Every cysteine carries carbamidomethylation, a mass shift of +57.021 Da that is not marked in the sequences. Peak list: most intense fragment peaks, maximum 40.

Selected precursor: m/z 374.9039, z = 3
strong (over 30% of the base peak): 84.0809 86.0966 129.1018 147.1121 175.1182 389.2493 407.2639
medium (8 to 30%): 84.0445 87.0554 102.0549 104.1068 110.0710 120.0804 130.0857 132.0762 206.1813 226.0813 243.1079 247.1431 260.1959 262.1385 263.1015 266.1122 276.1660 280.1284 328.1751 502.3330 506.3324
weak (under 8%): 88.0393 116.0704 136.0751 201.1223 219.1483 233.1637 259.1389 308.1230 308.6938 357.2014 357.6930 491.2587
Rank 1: KLHELIITR 99%
Formula: C51H91N15O13; Monoisotopic mass: 1121.6921 Da; Share of listed intensity explained: 40%; From protein: Calpain-1 catalytic subunit (Capn1, O35350); Residues: 653-661; Measured neutral mass: 1121.690 Da
Annotation: E-H2O immonium = 84.0445 | K-NH3 immonium = 84.0809 | L/I immonium = 86.0966 | E immonium = 102.0549 | H immonium = 110.0710 | y1 = 175.1182 | y2-NH3 = 259.1389 | y2 = 276.1660 | y3 = 389.2493 | b4-NH3 = 491.2587 | y4 = 502.3330

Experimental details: The sample was taken from Mus musculus. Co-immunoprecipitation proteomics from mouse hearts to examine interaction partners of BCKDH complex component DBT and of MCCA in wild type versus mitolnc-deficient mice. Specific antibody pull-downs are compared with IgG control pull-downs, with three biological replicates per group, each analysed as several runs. Experimental condition: genotype: wild type; treatment: anti-MCCA antibody pull-down. The digest was prepared with trypsin. Acquisition details: instrument Q Exactive, fragmentation HCD.